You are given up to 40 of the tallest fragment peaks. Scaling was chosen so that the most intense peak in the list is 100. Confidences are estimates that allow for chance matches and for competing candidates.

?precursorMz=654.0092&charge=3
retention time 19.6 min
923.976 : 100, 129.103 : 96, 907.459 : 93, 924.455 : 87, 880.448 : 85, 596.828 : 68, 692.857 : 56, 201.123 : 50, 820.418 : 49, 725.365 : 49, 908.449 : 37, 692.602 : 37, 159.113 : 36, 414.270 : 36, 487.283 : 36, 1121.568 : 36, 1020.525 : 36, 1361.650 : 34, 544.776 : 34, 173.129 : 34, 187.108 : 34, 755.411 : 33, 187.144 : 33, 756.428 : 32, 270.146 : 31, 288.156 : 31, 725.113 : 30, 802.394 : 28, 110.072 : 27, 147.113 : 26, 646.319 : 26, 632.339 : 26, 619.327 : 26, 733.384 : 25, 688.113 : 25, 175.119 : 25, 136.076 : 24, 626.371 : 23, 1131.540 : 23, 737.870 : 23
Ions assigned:
129.10	y1-H2O
147.11	y1
173.13	a2
187.11	y3-NH3++
201.12	b2
487.28	y4
737.87	y12++
802.39	y13++
880.45	y15++
907.46	b16++
923.98	y16++
1131.54	y9
1361.65	y11
Top hit: ISGVEIMVEKEEEPKDK - 99%
Modified residues: none
Elemental formula: C84H142N20O31S
Monoisotopic mass: 1958.9871 Da
Explained intensity: 40%
Bond coverage: 8 of 16
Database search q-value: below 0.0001
Source protein: DNA-directed RNA polymerase subunit alpha (rpoA, A0A8S0W1Z5)
Protein positions: 231-247
Organism: Acididesulfobacillus acetoxydans
Precursor neutral mass: 1959.006 Da
Stretches of unproven order: G3-V4, M7-V8, E9-E13, P14-D16
Another precursor seems to contribute: SVTLSSTMSPAVK, 2+, precursor 654.35. Ions: b3 288.16, y4 414.27, y6 632.34, y8 820.42

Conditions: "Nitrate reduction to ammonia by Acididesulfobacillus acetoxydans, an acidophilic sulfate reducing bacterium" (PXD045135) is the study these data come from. The sample analysed here came from Acididesulfobacillus acetoxydans. Sample conditions: strain: DSM 29876; material: cells; medium: anoxic basal medium with glycerol and yeast extract; time: mid-exponential phase; treatment: nitrate as electron acceptor (20 mM nitrate). For digestion, trypsin was used. MS instrument: Orbitrap Exploris 480 | fragmentation: HCD.